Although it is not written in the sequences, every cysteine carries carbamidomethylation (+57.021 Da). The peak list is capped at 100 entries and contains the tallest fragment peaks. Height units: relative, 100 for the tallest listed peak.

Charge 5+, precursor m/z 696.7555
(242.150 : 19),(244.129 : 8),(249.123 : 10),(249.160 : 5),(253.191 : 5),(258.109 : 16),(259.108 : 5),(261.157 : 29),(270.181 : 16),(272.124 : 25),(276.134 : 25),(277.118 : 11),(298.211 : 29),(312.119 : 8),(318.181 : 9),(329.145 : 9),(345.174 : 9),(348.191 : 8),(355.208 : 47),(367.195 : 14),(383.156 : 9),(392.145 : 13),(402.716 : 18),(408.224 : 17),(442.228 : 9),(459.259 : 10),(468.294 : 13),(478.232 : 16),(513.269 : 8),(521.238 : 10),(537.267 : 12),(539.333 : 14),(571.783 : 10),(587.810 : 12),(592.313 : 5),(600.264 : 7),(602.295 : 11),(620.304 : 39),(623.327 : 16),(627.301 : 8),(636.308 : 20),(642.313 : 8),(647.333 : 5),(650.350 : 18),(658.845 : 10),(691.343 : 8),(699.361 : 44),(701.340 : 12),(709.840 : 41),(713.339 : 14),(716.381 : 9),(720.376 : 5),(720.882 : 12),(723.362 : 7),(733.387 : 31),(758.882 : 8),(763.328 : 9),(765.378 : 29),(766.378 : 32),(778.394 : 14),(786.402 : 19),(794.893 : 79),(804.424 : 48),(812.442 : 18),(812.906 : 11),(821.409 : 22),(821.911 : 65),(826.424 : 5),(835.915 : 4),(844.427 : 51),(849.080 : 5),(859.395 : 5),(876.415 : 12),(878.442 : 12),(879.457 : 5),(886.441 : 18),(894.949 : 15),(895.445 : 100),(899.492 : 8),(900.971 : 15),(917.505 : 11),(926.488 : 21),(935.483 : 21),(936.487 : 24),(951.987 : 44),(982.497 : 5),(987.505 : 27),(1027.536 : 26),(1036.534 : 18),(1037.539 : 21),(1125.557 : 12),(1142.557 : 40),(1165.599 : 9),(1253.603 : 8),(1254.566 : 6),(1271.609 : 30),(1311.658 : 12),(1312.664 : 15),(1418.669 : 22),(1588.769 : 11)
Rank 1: FQSSAVLALQEAAEAYLVGLFEDTNLCAIHAK [0.99]
Modified residues: only the fixed ones | Elemental formula: C156H243N39O49S | Intensity explained: 51% | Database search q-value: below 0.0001 | Protein: Core Histone H2A/H2B/H3 domain-containing protein (NEMVEDRAFT_v1g159483, A7RJG4) | Measured neutral mass: 3478.741 Da | Residues whose order the peaks leave open: F1-Q2, S3-A5, Q10-A15, H30-K32
Interpreted peaks: 242.15 = internal-LQ | 249.12 = internal-FE-28 | 258.11 = internal-QE | 259.11 = b2-17 | 270.18 = internal-LVG | 272.12 = internal-EAA | 276.13 = b2 | 277.12 = internal-FE | 318.18 = internal-GLF | 329.15 = internal-QEA | 345.17 = internal-SSAV | 348.19 = internal-AYL | 355.21 = y3 | 392.15 = internal-FED | 442.23 = internal-ALQE | 468.29 = y4 | 521.24 = b5 | 539.33 = y5 | 571.78 = y10^2 | 592.31 = a6 | 602.30 = b6-18 | 620.30 = b6 | 627.30 = y11-18^2 | 636.31 = y11^2 | 699.36 = y6 | 709.84 = y12^2 | 733.39 = b7 | 766.38 = y13^2 | 794.89 = y14^2 | 804.42 = b8 | 812.44 = y7 | 835.92 = y15-17^2 | 844.43 = y15^2 | 899.49 = b9-18 | 900.97 = y16^2 | 917.51 = b9 | 926.49 = y8 | 982.50 = y17^2 | 1027.54 = y9 | 1142.56 = y10 | 1253.60 = y11-18 | 1254.57 = y11-17 | 1271.61 = y11 | 1418.67 = y12 | 1588.77 = y14
Probable second peptide in the scan: LAIFSDKFQTGLDLEFNK, 3+, precursor 696.03. Ions: 261.16 = y2 | 298.21 = b3 | 408.22 = y3 | 537.27 = y4 | 650.35 = y5 | 765.38 = y6 | 935.48 = y8 | 1036.53 = y9 | 1311.66 = y11

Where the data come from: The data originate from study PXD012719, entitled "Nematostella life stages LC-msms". The sample was sourced from Nematostella vectensis. Digestion was done with trypsin. Recorded with HCD fragmentation (instrument: Q Exactive).